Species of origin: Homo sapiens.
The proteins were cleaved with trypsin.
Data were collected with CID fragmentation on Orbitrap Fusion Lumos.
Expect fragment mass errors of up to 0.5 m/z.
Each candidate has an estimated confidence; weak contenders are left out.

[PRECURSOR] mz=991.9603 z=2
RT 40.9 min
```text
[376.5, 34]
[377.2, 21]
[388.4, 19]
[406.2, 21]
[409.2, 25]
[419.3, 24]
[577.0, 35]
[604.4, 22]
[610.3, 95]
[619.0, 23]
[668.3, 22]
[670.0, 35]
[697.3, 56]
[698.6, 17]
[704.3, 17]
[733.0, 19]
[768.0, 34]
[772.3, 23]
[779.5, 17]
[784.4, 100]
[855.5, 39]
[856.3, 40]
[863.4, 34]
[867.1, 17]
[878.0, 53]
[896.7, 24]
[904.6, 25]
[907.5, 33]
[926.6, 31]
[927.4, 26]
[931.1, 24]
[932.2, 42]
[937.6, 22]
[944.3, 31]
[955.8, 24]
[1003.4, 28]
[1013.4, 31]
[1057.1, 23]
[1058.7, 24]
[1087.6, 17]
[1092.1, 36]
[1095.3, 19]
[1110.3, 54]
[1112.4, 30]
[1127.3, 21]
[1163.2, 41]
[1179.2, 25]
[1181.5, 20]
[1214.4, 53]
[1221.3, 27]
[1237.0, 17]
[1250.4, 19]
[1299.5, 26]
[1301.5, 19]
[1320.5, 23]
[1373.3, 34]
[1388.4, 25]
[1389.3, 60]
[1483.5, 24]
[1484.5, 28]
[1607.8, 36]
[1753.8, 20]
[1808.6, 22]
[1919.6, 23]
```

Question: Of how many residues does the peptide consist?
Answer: 18 residues in total.

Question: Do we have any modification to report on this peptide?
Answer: Yes. Modification entry: a TMT 6/10/11-plex tag on K18.

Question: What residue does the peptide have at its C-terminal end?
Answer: K = lysine.

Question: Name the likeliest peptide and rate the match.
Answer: GFDTSSSSSNSAASSSFK(+229.16) 99%

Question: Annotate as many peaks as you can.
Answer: y1 +K(+229.16) 376.5, y3 +SF 610.3, y4 +S 697.3, y5 +S 784.4, y6 +A 855.5, y7 +A 926.6, y8 +S 1013.4, y9 +N 1127.3, y10 +S 1214.4, y11 +S 1301.5, y12 +S 1388.4, b9 856.3, b11 +NS 1057.1, b15 1373.3, b17 +SF 1607.8, b12-18 1110.3, b13-18 1181.5

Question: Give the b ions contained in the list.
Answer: b9, b11, b15 and b17.